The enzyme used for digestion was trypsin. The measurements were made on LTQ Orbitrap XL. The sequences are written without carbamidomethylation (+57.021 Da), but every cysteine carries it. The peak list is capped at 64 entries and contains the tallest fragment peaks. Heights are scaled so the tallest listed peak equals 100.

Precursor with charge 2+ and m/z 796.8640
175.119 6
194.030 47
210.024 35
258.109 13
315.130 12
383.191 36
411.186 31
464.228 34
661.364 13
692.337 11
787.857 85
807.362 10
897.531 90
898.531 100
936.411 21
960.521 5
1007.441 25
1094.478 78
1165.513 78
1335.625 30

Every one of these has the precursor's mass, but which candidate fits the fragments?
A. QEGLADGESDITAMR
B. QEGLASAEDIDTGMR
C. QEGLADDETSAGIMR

B fits best.

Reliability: near certain, 99%
What each peak is: 175.119 [y1 +R], 464.228 [y4 +TGM], 692.337 [y6 +ID], 807.362 [y7 +D], 936.411 [y8 +E], 1007.441 [y9 +A], 1094.478 [y10 +S], 1165.513 [y11 +A], 1335.625 [y13 +GL], 258.109 [b2 +QE], 315.130 [b3 +G], 411.186 [b4-NH3], 787.857 [prec-H2O++]